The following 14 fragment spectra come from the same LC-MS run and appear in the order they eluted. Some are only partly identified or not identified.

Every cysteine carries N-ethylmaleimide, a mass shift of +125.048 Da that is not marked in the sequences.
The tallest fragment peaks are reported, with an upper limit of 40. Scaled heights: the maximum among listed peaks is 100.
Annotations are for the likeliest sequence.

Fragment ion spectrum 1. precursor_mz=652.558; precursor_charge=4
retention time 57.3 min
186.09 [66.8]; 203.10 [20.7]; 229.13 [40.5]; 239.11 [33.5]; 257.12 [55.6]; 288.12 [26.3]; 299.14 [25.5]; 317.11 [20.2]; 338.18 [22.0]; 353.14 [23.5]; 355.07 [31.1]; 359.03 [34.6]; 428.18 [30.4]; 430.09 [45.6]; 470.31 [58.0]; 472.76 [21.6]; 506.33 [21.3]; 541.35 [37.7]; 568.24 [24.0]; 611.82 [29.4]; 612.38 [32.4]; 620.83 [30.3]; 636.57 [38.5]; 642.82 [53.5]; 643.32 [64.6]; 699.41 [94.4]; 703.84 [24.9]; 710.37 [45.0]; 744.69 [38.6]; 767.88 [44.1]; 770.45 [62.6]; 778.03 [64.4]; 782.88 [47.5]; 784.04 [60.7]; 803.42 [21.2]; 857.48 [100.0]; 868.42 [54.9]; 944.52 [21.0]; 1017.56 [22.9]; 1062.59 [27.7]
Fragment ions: y10 (1062.59) | y13++ +IDE (710.37) | y14++ +D (767.88) | y16++ +SN (868.42) | y22+++ (784.04) | b3 +AGG (186.09) | b4 +A (257.12) | b4-H2O (239.11) | a4 (229.13) | int(GTE) (288.12) | int(SND) (317.11)
Best hit: AGGAPGTETESNDIDETGSDEKVAKK picked at isotope +1
Match confidence: 60%

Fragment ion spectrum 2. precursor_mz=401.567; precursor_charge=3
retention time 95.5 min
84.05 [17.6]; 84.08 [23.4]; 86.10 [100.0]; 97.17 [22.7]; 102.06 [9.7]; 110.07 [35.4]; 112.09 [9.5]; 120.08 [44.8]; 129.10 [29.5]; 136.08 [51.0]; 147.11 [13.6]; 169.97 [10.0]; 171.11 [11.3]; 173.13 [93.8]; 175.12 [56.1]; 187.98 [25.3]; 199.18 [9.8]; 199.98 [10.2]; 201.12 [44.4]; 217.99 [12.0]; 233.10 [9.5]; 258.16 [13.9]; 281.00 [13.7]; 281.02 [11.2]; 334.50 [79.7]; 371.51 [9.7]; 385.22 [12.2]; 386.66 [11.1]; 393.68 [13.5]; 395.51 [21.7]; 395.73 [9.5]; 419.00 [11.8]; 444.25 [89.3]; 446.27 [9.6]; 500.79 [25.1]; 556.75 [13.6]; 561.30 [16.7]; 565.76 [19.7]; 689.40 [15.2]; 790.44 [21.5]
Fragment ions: y1 +R (175.12) | y4 +ALS (446.27) | y5 +D (561.30) | y6 +K (689.40) | y7 +T (790.44) | y7++ (395.73) | y8++ +P (444.25) | y9++ +L (500.79) | b2 +SL (201.12) | a2 (173.13) | K-NH3 immonium (84.08) | L/I immonium (86.10) | R-NH3 immonium (112.09)
Best hit: SLLPTKDALSR picked at isotope +2
Match confidence: 90%
PTMs: none | Elemental formula: C52H93N15O17 | Monoisotopic mass: 1199.6874 Da | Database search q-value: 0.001 | From protein: RanBP21 (Ranbp21, Q9BP41)

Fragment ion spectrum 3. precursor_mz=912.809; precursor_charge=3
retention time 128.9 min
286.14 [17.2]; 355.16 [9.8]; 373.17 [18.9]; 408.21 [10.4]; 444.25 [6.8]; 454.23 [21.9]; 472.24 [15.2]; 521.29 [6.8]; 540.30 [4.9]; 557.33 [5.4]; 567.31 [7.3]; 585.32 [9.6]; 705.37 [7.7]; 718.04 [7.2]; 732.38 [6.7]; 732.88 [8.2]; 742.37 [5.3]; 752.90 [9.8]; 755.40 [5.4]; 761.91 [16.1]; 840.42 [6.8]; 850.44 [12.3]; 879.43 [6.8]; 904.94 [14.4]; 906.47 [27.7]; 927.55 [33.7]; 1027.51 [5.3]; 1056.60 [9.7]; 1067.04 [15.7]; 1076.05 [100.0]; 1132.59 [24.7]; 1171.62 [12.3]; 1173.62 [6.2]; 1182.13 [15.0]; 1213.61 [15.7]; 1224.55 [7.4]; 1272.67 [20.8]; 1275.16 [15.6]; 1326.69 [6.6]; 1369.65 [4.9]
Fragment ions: y4 (408.21) | y5 +I (521.29) | y9 (927.55) | y10 +E (1056.60) | y11 +D (1171.62) | y12 +T (1272.67) | y13++ +H (705.37) | y14++ +L (761.91) | y20++ (1076.05) | y21++ +L (1132.59) | y22++ +V (1182.13) | y24++ +GE (1275.16) | y24+++ (850.44) | b4 (373.17) | b5 +V (472.24) | b6 +L (585.32) | b12 (1213.61) | b13 +L (1326.69) | b14++ +H (732.38) | b16++ +TD (840.42) | b17++ +E (904.94) | y14-H2O++ (752.90) | y20-H2O++ (1067.04) | y22-NH3++ (1173.62) | b4-H2O (355.16) | b5-H2O (454.23) | b6-H2O (567.31) | a5 (444.25) | a6 (557.33) | precursor-H2O+++ (906.47) | int(VGE) (286.14) | b14++ M+1 (732.88)
Best hit: SVGEVLPSNKSDLHTDEPPIVISSSK picked at isotope +1
Match confidence: 99%
PTMs: none | Elemental formula: C118H195N31O43 | Monoisotopic mass: 2734.4025 Da | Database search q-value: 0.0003

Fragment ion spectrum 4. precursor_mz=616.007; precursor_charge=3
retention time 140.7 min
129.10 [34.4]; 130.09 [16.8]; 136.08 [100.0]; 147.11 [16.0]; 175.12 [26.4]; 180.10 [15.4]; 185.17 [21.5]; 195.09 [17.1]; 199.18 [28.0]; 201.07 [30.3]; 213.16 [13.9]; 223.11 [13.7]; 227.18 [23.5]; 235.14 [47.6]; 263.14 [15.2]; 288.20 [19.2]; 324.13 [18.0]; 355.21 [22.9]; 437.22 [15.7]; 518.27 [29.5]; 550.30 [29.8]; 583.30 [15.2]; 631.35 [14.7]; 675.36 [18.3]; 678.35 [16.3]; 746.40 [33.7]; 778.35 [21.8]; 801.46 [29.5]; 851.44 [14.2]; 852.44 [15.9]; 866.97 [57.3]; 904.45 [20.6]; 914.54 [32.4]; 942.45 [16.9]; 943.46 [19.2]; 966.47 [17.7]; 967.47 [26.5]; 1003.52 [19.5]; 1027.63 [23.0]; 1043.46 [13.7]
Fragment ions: y1 +K (147.11) | y7 (801.46) | y8 +L (914.54) | y9 +I (1027.63) | y15++ (866.97) | y1-H2O (129.10) | y1-NH3 (130.09) | Y immonium (136.08)
Best hit: IGQEYQ[Deamidated]VILNSSRPLK
Match confidence: 50%
Close rivals: IGQ[Deamidated]EYQVILNSSRPLK (35%)
Positional isomers that this scan does not fully resolve.
From protein: TEP1-F (Tep4, M9PDR0)

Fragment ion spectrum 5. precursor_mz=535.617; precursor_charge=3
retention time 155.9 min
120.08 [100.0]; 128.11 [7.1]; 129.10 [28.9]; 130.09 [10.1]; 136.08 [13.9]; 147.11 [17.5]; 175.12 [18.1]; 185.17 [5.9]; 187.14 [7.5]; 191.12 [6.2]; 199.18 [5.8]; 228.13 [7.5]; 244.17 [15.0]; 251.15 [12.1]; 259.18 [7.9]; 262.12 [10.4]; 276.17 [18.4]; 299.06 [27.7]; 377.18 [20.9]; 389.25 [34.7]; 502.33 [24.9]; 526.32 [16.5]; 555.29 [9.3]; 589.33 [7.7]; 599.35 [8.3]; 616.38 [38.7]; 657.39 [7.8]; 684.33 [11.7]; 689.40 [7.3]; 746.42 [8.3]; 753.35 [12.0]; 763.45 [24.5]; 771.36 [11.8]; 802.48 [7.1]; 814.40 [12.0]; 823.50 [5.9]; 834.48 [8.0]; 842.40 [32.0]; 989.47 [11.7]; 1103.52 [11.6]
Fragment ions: y1 +R (175.12) | y2 +T (276.17) | y3 +L (389.25) | y4 +L (502.33) | y5 +N (616.38) | y6 +F (763.45) | y7 +A (834.48) | b4 (555.29) | b5 +E (684.33) | b6 +S (771.36) | b7 +A (842.40) | b8 +F (989.47) | b9 +N (1103.52) | y5-NH3 (599.35) | y6-NH3 (746.42) | b6-H2O (753.35) | b6-H2O++ (377.18) | a1 (128.11) | a7 (814.40) | int(NL) (228.13) | int(FN) (262.12) | F immonium (120.08)
Best hit: [Acetyl]-LRDQESAFNLLTR
Match confidence: 80%

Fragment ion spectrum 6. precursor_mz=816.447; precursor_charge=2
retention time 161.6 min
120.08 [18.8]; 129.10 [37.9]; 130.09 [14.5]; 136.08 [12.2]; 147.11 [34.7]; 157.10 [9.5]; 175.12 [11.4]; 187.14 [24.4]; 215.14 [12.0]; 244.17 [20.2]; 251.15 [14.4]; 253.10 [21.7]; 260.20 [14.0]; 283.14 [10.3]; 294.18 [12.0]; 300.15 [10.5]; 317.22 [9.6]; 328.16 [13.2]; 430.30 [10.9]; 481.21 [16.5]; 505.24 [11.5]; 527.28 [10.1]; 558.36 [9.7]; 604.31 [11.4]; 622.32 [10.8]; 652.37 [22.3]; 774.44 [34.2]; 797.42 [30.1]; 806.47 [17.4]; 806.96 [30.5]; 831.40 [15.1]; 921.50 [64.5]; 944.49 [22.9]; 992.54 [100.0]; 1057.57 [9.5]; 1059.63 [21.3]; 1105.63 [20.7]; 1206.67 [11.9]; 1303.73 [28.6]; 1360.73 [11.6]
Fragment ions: y1 +K (147.11) | y2 +L (260.20) | y4 +GL (430.30) | y5 +Q (558.36) | y7 +SE (774.44) | y8 +F (921.50) | y9 +A (992.54) | y10 +L (1105.63) | y11 +T (1206.67) | y12 +P (1303.73) | y12++ (652.37) | b2 +VG (157.10) | b4 +NG (328.16) | b10 (944.49) | y1-NH3 (130.09) | b7-NH3 (622.32) | a2 (129.10) | int(TL-CO) (187.14) | int(TL) (215.14) | F immonium (120.08)
Best hit: VGNGPTLAFSEQGLLK picked at isotope +1
Match confidence: 99%
PTMs: none | Elemental formula: C73H119N19O23 | Monoisotopic mass: 1629.8726 Da | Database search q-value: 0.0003 | From protein: Alpha-mannosidase 2 (alpha-Man-IIa, Q24451)

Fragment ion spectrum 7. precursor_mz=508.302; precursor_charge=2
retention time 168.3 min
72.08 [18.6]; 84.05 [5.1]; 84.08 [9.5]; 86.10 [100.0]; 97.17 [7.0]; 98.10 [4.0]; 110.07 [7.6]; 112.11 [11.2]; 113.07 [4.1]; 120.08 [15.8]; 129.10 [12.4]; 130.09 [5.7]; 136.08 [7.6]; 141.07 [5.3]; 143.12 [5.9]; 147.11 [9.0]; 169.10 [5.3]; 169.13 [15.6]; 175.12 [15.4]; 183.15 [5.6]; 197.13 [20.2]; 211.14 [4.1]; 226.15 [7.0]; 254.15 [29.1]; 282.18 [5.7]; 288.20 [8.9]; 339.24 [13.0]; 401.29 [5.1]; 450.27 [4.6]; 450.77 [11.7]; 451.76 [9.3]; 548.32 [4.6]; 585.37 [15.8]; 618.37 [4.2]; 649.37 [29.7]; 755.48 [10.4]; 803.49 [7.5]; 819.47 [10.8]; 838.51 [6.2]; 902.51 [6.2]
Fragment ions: nothing assigned
Best hit: unidentified

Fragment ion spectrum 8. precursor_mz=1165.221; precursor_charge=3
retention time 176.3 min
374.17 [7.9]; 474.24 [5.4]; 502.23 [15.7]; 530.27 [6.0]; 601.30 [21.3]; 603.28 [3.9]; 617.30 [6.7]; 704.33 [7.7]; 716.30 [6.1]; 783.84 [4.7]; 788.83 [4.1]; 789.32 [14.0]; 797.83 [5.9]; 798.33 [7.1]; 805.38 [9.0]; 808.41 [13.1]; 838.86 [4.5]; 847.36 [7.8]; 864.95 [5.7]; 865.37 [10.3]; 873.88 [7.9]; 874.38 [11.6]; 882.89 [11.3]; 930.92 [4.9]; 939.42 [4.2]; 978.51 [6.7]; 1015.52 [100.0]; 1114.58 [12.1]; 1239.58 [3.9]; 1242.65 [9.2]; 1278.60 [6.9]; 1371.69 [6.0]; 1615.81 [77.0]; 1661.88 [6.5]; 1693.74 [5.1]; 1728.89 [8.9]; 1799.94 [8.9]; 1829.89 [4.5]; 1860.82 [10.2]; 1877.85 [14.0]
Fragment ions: y5 (530.27) | y6 +S (617.30) | y7 +S (704.33) | y8 +T (805.38) | y10 +PL (1015.52) | y11 +V (1114.58) | y12 +Q (1242.65) | y13 +E (1371.69) | y15 +PF (1615.81) | y15++ (808.41) | y16 +L (1728.89) | y16++ (864.95) | y17 +A (1799.94) | b13++ (716.30) | b14++ +Y (797.83) | b15 +V (1693.74) | b15++ (847.36) | b16++ +A (882.89) | b17 +L (1877.85) | b17++ (939.42) | b22++ (1239.58) | b14-H2O++ (788.83) | b14-NH3++ (789.32) | b15-NH3++ (838.86) | b16-H2O++ (873.88) | b16-NH3++ (874.38) | b17-NH3 (1860.82) | b17-NH3++ (930.92) | int(PFE) (374.17) | int(PFEQ) (502.23) | int(PFEQV) (601.30) | b14++ M+1 (798.33)
Best hit: QQESGDKADNTEQYVALPFEQVPLTSSPNSGR picked at isotope +1
Match confidence: 90%
PTMs: none | Elemental formula: C148H230N42O56 | Monoisotopic mass: 3491.6441 Da | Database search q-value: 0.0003 | From protein: Midasin (Dmel\CG13185, A8DYB0)

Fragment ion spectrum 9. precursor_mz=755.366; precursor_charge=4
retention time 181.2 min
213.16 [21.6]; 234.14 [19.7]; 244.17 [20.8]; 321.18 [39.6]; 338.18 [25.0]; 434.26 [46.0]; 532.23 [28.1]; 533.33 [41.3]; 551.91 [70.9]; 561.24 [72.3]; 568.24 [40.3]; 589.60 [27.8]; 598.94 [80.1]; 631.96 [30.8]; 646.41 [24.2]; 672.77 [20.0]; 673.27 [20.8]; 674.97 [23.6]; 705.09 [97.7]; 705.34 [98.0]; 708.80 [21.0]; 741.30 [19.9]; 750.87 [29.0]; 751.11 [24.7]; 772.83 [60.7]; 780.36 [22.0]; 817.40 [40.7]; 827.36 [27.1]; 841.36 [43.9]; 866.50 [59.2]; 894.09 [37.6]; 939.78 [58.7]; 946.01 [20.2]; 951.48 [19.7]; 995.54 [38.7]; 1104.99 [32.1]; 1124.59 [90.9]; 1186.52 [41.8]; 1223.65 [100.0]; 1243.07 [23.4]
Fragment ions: y2 +SK (234.14) | y3 +S (321.18) | y4 +L (434.26) | y5 +V (533.33) | y6 +L (646.41) | y8 +GY (866.50) | y9 +E (995.54) | y10 +E (1124.59) | y11 +V (1223.65) | y20+++ (817.40) | y22+++ +DD (894.09) | y23+++ +H (939.78) | y23++++ (705.09) | b3 +SLH (338.18) | b5 +DD (568.24) | b11++ (708.80) | b12++ +Q (772.83) | b13++ +H (841.36) | b13+++ (561.24) | b14+++ +L (598.94) | b15+++ +V (631.96) | b16+++ +E (674.97) | b18++ +EG (1104.99) | b19++ +Y (1186.52) | b20++ +L (1243.07) | precursor-NH3++++ (750.87) | int(LV) (213.16) | y23++++ M+1 (705.34) | precursor-NH3++++ M+1 (751.11)
Best hit: SLHDDNRYDWNQHLVEEGYLVLSSK picked at isotope +1
Match confidence: 99%
PTMs: none | Elemental formula: C133H197N37O44 | Monoisotopic mass: 3016.4315 Da | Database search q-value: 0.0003 | From protein: Midasin (Dmel\CG13185, A8DYB0)

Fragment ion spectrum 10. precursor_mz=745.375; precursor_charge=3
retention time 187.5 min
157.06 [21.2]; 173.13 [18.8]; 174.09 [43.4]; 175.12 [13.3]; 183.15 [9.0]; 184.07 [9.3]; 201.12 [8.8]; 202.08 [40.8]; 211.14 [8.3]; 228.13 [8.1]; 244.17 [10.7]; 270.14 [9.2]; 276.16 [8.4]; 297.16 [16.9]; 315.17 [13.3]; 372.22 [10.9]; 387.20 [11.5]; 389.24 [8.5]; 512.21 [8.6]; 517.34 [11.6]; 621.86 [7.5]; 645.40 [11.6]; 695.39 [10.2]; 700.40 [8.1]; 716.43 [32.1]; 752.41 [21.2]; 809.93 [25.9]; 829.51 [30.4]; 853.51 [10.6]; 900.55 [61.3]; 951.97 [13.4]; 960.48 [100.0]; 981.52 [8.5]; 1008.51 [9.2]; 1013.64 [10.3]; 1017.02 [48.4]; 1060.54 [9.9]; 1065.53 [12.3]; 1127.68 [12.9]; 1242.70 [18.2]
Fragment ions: y2 +EK (276.16) | y3 +L (389.24) | y4 +K (517.34) | y5 +Q (645.40) | y6 +A (716.43) | y7 +L (829.51) | y8 +A (900.55) | y9 +I (1013.64) | y10 +N (1127.68) | y11 +D (1242.70) | y11++ (621.86) | y12++ +F (695.39) | y13++ +N (752.41) | y14++ +D (809.93) | y17++ +D[Dehydrated]GF (960.48) | y18++ +I (1017.02) | y19++ +S (1060.54) | b2 +NS (202.08) | b3 +I (315.17) | y17-NH3++ (951.97) | y18-NH3++ (1008.51) | b2-H2O (184.07) | b3-H2O (297.16) | a2 (174.09) | int(SI-CO) (173.13) | int(SI) (201.12) | int(NI) (228.13)
Best hit: NSID[Dehydrated]GFDNFDNIALAQKLEK
Match confidence: 80%
Close rivals: NSIDGFD[Dehydrated]NFDNIALAQKLEK (5%)
Positional isomers that this scan does not fully resolve.
From protein: Clathrin heavy chain (Chc, P29742)

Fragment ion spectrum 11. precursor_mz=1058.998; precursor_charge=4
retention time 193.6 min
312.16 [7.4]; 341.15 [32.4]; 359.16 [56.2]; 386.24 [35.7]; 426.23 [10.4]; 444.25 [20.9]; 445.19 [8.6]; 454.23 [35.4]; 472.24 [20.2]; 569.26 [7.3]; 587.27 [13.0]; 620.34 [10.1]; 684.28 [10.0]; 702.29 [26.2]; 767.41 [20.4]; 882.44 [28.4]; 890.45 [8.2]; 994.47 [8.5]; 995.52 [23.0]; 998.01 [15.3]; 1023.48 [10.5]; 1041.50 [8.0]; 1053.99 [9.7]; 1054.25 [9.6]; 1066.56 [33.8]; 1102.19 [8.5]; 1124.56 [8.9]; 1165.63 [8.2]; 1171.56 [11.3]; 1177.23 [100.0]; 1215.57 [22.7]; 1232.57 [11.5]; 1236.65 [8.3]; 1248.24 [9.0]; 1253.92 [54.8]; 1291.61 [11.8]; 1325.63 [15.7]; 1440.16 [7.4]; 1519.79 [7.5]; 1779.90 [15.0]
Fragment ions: y4 (386.24) | y6 +SF (620.34) | y7 +F (767.41) | y8 +D (882.44) | y9 +L (995.52) | y10 +A (1066.56) | y11 +V (1165.63) | y12 +A (1236.65) | y15 +GPE (1519.79) | y17 +PY (1779.90) | y17++ (890.45) | y19++ +SK (998.01) | y29+++ (1102.19) | y32+++ +PGA (1177.23) | y33+++ +D (1215.57) | y34+++ +D (1253.92) | y35+++ +I (1291.61) | b4 (359.16) | b5 +I (472.24) | b6 +D (587.27) | b7 +D (702.29) | b4-H2O (341.15) | b5-H2O (454.23) | b6-H2O (569.26) | b7-H2O (684.28) | a5 (444.25) | precursor-H2O++++ (1053.99) | precursor-NH3++++ (1054.25) | int(DTID) (445.19)
Best hit: AADTIDDPGAWEENFKSHHDSKPYGPEAVALDFSFPAAK picked at isotope +2
Match confidence: 80%
Close rivals: AADTIDDPGAWEEN[Deamidated]FKSHHDSKPYGPEAVALDFSFPAAK picked at isotope +1 (10%)
The 1 Da shift has two readings: isotope or deamidation.
From protein: Glucosidase II subunit alpha (GCS2alpha, Q7KMM4)

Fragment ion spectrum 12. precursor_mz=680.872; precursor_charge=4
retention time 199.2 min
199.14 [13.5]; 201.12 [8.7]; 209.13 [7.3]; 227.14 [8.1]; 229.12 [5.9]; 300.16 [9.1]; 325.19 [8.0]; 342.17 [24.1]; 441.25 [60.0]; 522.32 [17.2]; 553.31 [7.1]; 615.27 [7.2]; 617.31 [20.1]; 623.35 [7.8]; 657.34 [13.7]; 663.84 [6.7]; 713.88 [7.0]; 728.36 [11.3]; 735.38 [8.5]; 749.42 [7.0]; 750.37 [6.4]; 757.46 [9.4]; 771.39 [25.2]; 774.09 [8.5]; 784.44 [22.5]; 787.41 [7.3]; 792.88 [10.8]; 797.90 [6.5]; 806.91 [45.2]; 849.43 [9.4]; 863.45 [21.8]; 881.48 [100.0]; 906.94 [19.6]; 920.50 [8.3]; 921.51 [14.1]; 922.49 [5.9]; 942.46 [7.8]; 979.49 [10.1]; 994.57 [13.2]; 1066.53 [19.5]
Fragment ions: y7 (784.44) | y8 +P (881.48) | y8++ (441.25) | y9 +L (994.57) | b6 (615.27) | b13++ (657.34) | b14++ +L (713.88) | b15++ +D (771.39) | b16++ +A (806.91) | b17++ +I (863.45) | b16-H2O++ (797.90) | int(ID-CO) (201.12) | int(ID) (229.12) | int(IDA) (300.16)
Best hit: KEGNADGKTLIDALDAILPPARPTDK picked at isotope +1
Match confidence: 90%
PTMs: none | Elemental formula: C118H199N33O40 | Monoisotopic mass: 2718.4552 Da | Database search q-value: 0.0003 | From protein: Elongation factor 1-alpha 1 (eEF1alpha1, P08736)

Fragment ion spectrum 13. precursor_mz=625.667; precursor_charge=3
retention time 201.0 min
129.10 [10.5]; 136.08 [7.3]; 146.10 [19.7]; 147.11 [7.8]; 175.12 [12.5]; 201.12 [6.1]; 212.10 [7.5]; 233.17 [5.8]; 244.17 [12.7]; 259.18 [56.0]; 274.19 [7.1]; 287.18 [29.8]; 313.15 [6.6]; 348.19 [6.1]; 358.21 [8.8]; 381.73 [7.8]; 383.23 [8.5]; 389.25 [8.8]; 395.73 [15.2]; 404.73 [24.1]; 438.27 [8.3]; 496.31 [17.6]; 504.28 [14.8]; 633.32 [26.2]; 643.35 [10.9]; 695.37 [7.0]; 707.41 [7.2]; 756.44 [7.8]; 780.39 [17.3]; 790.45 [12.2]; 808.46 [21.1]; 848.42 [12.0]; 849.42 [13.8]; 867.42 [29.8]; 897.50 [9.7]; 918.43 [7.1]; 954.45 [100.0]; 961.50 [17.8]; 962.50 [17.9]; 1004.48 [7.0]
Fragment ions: y1 +R (175.12) | y3 +LT (389.25) | y4 +D (504.28) | y5 +E (633.32) | y6 +F (780.39) | y7 +S (867.42) | y8 +S (954.45) | b3 +[Delta:H(2)C(2)]-IKD (383.23) | b4 +I (496.31) | b6 +PN (707.41) | b7 +T (808.46) | b7++ (404.73) | b7-H2O (790.45) | b7-H2O++ (395.73) | int(LS) (201.12) | int(PN) (212.10) | int(PNT) (313.15)
Best hit: [Delta:H(2)C(2)]-IKDIPNTLSSFEDLTR
Match confidence: 85%
PTMs: an acetaldehyde adduct on the N-terminus | Monoisotopic mass: 1873.9785 Da | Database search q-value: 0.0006 | From protein: Eukaryotic translation initiation factor 3 subunit C (eIF3c, A1ZAX1)

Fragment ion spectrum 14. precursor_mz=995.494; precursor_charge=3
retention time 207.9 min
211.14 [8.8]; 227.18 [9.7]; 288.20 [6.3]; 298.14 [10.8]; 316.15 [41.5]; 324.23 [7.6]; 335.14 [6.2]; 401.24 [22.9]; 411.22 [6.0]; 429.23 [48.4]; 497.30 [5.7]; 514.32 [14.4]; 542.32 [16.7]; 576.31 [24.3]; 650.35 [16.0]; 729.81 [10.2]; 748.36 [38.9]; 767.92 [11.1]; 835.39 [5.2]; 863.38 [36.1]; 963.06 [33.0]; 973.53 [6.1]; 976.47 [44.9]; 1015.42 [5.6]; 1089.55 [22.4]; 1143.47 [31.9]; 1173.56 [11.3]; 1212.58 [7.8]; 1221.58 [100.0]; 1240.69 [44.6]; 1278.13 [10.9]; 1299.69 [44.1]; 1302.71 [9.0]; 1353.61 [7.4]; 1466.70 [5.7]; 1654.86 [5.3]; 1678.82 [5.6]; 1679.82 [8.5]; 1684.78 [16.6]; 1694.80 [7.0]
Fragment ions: y6 (576.31) | y8 +GD (748.36) | y9 +D (863.38) | y10 +L (976.47) | y11 +L (1089.55) | y13 +PL (1299.69) | y13++ (650.35) | y22++ (1221.58) | y23++ +L (1278.13) | b3 +LSD (316.15) | b4 +I (429.23) | b5 +L (542.32) | b14 (1684.78) | y22-H2O++ (1212.58) | b3-H2O (298.14) | b4-H2O (411.22) | a4 (401.24) | a5 (514.32) | int(LP) (211.14) | int(IL) (227.18) | int(ILP) (324.23)
Best hit: LSDILPPFEHDEYQPLLLDGDGSGTVR picked at isotope +1
Match confidence: 90%
PTMs: none | Elemental formula: C133H203N33O45 | Monoisotopic mass: 2982.4611 Da | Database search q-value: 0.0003 | From protein: Polynucleotide 5'-hydroxyl-kinase NOL9 (CG8414, A1ZA92)

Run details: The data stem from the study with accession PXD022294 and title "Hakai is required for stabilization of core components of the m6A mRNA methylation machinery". In terms of species, the sample is from Drosophila melanogaster. The digesting enzyme was trypsin. The spectra come from Q Exactive Plus, and fragmentation was by HCD.